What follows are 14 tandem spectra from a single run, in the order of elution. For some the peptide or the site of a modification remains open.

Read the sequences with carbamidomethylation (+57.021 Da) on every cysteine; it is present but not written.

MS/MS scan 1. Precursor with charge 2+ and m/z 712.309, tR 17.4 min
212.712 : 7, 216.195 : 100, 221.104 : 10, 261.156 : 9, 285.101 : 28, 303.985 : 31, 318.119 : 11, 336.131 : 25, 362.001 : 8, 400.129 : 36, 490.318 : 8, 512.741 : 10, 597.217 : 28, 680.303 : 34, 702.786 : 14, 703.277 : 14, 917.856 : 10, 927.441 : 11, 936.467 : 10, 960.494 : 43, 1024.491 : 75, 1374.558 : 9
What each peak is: 927.44 y8; 1024.49 y9 +P; 512.74 y9++; 285.10 b2 +HM(ox); 400.13 b3 +D; 960.49 y9-CH4SO; 221.10 b2-CH4SO; 336.13 b3-CH4SO
Peptide candidates:
1. HM(ox)DPPPAPM(ox)QDR (fairly confident)

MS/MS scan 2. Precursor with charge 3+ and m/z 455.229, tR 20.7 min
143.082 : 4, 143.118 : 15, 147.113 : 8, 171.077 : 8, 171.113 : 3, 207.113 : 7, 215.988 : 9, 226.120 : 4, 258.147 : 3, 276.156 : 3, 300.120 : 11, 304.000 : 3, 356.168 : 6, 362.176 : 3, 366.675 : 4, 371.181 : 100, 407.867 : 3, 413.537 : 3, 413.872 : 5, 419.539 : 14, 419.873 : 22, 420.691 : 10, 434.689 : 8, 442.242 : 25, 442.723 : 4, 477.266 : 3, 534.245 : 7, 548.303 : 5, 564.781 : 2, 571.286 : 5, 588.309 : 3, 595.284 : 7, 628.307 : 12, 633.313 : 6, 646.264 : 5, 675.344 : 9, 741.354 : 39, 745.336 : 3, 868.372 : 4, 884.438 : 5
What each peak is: 147.11 y1 +K; 477.27 y5; 548.30 y6 +A; 258.15 b2 +KE; 646.26 b6; 745.34 b7 +V
Peptide candidates:
1. KEDSADVAAAATSK (fairly confident)

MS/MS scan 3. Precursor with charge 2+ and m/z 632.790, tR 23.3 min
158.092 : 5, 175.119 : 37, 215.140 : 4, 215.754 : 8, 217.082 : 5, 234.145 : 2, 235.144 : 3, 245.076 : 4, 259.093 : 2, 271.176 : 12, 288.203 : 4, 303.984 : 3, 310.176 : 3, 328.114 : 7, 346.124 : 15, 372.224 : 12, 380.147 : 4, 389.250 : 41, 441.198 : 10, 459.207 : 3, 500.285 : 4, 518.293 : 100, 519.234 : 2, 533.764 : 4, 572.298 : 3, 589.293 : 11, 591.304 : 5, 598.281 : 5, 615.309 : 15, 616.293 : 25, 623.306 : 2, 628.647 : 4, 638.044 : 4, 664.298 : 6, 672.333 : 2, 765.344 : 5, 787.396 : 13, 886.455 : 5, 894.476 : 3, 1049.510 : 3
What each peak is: 234.15 y2 +SK; 664.30 y6; 765.34 y7 +T; 259.09 b2 +EE
Peptide candidates:
1. EELQTPM(ox)GESK (fairly confident)

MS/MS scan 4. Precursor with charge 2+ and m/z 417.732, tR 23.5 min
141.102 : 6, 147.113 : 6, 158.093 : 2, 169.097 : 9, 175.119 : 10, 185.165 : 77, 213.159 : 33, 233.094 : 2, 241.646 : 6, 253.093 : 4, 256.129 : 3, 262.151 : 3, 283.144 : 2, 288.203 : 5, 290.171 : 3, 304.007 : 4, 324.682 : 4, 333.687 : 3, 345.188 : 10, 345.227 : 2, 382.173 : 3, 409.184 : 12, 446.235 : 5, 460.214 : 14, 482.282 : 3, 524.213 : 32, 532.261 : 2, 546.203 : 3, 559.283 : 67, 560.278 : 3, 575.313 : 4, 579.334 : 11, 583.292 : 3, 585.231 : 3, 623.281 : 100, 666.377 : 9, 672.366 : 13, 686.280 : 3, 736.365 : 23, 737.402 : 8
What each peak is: 175.12 y1 +R; 345.23 y3 +LG; 482.28 y4 +H; 241.65 y4++; 579.33 y5 +P; 290.17 y5++; 333.69 y6++ +S; 169.10 b2 +AP; 256.13 b3 +S; 158.09 y1-NH3; 324.68 y6-H2O++; 141.10 a2
Peptide candidates:
1. APSPHLGR (fairly confident)
Probably co-isolated: VLVDM(ox)SR/2 at m/z 418.22, with 213.16 b2; 262.15 y2; 409.18 y3; 524.21 y4; 623.28 y5; 736.37 y6

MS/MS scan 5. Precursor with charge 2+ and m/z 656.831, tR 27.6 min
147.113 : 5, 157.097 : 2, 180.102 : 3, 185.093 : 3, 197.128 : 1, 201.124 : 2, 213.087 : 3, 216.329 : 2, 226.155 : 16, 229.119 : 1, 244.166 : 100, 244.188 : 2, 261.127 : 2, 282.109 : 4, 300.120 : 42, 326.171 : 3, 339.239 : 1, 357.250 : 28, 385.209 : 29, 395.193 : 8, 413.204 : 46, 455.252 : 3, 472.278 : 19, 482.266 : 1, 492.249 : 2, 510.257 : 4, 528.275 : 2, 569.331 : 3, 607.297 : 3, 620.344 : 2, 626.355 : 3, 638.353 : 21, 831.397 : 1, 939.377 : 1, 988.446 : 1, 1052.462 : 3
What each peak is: 147.11 y1 +K; 939.38 b8; 1052.46 b9 +L
Peptide candidates:
1. FESTDLDMLIK picked at isotope +1 (doubtful)
2. VPGVESTDGPAQR (doubtful)

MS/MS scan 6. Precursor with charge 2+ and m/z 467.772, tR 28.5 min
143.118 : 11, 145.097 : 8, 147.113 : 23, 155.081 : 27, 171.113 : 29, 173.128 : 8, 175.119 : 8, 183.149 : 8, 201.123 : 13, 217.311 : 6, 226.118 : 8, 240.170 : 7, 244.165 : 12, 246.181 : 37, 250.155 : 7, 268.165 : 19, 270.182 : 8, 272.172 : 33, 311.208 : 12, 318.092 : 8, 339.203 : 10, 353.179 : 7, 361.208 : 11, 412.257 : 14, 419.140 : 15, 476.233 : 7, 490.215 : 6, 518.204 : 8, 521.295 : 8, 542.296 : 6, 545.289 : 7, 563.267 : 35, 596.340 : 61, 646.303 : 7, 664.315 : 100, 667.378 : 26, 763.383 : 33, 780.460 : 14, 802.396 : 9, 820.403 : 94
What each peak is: 147.11 y1 +K; 244.17 y2 +P; 412.26 y4 +PA; 596.34 y6 +PS; 667.38 y7 +A; 780.46 y8 +L; 155.08 b2 +GP; 268.17 b3 +L; 339.20 b4 +A; 250.16 b3-H2O; 240.17 a3; 311.21 a4; 353.18 int(APSP)
Peptide candidates:
1. GPLAPSPAPK (confident)
Probably co-isolated: LGVTSDDVK/2 at m/z 467.25, with 171.11 b2; 246.18 y2; 270.18 b3; 361.21 y3; 476.23 y4; 563.27 y5; 664.32 y6; 763.38 y7; 820.40 y8

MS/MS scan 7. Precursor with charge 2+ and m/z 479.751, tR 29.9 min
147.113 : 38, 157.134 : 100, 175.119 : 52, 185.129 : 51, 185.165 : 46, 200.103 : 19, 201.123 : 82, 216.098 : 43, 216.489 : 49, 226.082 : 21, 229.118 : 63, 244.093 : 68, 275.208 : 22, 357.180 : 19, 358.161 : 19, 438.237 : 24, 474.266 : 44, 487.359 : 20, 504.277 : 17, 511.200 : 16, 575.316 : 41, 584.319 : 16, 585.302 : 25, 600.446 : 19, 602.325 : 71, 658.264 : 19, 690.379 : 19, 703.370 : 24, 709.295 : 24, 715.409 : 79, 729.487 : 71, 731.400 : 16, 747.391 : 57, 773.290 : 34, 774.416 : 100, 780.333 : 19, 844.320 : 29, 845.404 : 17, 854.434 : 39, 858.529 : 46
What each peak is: 175.12 y1 +R; 474.27 y4 +AID; 602.33 y5 +Q; 715.41 y6 +I; 244.09 b2 +NE; 357.18 b3 +I; 584.32 y5-H2O; 585.30 y5-NH3; 226.08 b2-H2O; 216.10 a2
Peptide candidates:
1. NEIQAIDR (confident)
Probably co-isolated: VEEILVKK/2 at m/z 479.30, with 147.11 y1; 229.12 b2; 275.21 y2; 358.16 b3; 487.36 y4; 600.45 y5; 729.49 y6; 858.53 y7

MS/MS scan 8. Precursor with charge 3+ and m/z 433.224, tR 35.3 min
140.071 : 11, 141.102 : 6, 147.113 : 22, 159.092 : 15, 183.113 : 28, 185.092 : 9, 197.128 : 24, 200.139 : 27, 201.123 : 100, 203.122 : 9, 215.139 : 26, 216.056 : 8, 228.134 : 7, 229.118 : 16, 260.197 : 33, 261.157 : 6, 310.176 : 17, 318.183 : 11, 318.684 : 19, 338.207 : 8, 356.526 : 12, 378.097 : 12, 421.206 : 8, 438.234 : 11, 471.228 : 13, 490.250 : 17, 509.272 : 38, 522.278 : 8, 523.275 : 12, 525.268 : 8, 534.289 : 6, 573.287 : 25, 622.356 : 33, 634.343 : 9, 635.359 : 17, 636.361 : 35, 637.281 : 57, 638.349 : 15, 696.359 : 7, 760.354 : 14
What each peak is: 147.11 y1 +K; 534.29 y9++; 356.53 y9+++
Peptide candidates:
1. ETPCTLNVHVK (tentative)

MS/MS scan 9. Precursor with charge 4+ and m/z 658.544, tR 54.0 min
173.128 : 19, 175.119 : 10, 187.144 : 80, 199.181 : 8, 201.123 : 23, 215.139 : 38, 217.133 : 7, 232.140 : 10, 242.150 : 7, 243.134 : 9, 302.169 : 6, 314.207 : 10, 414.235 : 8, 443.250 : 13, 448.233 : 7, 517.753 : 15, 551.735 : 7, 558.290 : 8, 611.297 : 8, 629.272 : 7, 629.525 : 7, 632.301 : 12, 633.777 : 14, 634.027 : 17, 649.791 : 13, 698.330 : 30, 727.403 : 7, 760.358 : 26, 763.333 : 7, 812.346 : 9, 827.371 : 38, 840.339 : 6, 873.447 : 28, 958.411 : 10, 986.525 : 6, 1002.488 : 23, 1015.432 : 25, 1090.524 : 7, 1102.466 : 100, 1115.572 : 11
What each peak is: 175.12 y1 +R; 232.14 y2 +G; 840.34 y16++; 763.33 y22+++; 812.35 y23+++ +F; 633.78 y24++++ +P; 634.03 y24++++ M+1
Peptide candidates:
1. VPFDAATLHTSTAMAAQHGM(ox)DDDGR (doubtful)
2. VPFDAATLHTSTAM(ox)AAQHGMDDDGR (doubtful)
3. CELCDDGHFGDPLGSNGPVRLCR (doubtful)
Probably co-isolated: TLSGMESYCIR/2 at m/z 658.80, with 215.14 b2; 302.17 b3; 448.23 y3; 611.30 y4; 698.33 y5; 827.37 y6; 958.41 y7; 1015.43 y8; 1102.47 y9

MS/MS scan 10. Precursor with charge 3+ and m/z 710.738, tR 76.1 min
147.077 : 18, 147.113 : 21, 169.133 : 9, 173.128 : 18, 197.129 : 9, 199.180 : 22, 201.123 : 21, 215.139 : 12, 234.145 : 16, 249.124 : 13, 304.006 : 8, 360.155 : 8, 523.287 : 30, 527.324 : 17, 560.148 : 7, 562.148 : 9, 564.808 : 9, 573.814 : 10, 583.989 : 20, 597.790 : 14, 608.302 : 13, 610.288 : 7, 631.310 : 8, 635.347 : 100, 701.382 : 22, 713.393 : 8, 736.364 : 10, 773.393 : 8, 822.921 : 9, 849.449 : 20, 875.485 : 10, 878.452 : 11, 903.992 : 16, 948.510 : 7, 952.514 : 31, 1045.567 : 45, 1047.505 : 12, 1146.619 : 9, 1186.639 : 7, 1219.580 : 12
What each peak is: 147.11 y1 +K; 527.32 y9++; 713.39 y12++ +ENE; 875.49 y15++ +PNL; 903.99 y16++ +G; 952.51 y17++ +P; 635.35 y17+++; 948.51 b9; 199.18 a2; 608.30 int(PGPNLE)
Peptide candidates:
1. LIPGPNLENEPRIQAEVLK (fairly confident)

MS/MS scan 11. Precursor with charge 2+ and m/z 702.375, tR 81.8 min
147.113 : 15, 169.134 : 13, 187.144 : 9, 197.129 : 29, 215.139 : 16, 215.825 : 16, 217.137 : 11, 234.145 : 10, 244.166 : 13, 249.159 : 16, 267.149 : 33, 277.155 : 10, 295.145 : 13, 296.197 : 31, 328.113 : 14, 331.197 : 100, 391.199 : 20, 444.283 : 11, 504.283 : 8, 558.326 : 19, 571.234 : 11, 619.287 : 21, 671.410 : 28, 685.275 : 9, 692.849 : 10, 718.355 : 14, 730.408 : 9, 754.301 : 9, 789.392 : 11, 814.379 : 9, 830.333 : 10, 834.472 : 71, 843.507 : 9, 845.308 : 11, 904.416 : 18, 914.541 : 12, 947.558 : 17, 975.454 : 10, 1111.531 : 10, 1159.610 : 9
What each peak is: 147.11 y1 +K; 730.41 y6; 843.51 y7 +I; 914.54 y8 +A; 1159.61 y10 +NM; 217.14 a2
Peptide candidates:
1. LMNMAINELNIK (fairly confident)
Probably co-isolated: LTVPDDTAANCIYLNIPSK/3 at m/z 702.36, with 215.14 b2; 234.15 y2; 331.20 y3; 444.28 y4; 558.33 y5; 671.41 y6; 834.47 y7; 947.56 y8

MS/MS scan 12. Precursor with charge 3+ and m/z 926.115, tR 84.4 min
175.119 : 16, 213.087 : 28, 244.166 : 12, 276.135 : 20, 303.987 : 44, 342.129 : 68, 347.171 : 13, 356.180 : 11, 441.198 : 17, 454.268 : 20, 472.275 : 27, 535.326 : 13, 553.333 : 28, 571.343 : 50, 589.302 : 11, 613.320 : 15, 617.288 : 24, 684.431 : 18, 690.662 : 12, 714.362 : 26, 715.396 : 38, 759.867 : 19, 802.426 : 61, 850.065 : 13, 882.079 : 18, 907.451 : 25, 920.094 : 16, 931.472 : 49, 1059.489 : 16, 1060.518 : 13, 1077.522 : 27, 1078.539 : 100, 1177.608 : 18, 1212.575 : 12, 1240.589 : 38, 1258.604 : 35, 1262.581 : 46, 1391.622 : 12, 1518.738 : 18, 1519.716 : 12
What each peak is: 715.40 y7; 802.43 y8 +S; 931.47 y9 +E; 1078.54 y10 +F; 1177.61 y11 +V; 589.30 y11++; 1518.74 y14 +PDE; 759.87 y14++; 907.45 b8; 1258.60 b11 +STY; 1060.52 y10-H2O; 1077.52 b10-H2O; 1240.59 b11-H2O; 213.09 int(PD); 342.13 int(PDE); 441.20 int(PDEV)
Peptide candidates:
1. EGVLHEELSTYPDEVFESPSEAALK (fairly confident)

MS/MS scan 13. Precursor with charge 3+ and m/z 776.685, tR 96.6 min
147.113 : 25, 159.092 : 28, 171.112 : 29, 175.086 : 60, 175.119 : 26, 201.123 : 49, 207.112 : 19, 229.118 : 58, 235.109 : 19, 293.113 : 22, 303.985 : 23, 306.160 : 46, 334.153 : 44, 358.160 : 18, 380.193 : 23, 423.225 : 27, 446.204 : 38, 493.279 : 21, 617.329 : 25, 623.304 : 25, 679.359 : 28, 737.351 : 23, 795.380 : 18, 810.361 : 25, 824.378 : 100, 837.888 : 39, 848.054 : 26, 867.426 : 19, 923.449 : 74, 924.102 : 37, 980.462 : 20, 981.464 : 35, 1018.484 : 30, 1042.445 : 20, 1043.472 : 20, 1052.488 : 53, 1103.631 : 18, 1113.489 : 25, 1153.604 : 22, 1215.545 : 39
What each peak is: 147.11 y1 +K; 423.23 y3 +FE; 623.30 y5 +AE; 737.35 y6 +N; 824.38 y7 +S; 923.45 y8 +V; 1052.49 y9 +E; 1215.55 y10 +Y; 171.11 b2 +VA; 617.33 b6; 1042.45 b9 +YM(ox)D; 1113.49 b10 +A
Peptide candidates:
1. VAIDAFYM(ox)DAYEVSNAEFEK (confident)

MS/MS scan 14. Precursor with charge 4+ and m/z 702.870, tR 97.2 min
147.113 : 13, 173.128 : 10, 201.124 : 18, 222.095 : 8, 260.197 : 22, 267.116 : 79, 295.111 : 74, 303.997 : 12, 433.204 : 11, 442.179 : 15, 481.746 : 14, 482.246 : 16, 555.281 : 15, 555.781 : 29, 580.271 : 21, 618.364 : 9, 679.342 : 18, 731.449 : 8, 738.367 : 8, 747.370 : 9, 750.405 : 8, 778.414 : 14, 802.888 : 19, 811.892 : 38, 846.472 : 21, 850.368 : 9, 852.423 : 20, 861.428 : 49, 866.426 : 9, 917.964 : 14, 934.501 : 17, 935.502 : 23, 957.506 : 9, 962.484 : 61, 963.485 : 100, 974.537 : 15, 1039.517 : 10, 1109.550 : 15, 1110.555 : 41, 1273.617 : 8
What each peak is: 147.11 y1 +K; 260.20 y2 +L; 618.36 y5 +QVM; 731.45 y6 +I; 846.47 y7 +D; 974.54 y8 +Q; 747.37 b14++; 811.89 b15++ +E; 861.43 b16++ +V; 917.96 b17++ +L; 1039.52 b19++ +QD; 957.51 y8-NH3; 738.37 b14-H2O++; 802.89 b15-H2O++; 852.42 b16-H2O++; 201.12 a2
Peptide candidates:
1. EVADEVTRPRPAGDEVLQDIQVMLK (fairly confident)
Probably co-isolated: MYFPDVEFDIK/2 at m/z 702.33, with 295.11 b2; 442.18 b3; 750.41 y6; 962.48 y8; 1109.55 y9

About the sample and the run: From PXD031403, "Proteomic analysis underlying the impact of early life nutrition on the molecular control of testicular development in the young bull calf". This sample is of Bos taurus origin. Experimental condition: material: testes parenchyma. Digestion was done with trypsin. Instrument and fragmentation method: Q Exactive, HCD.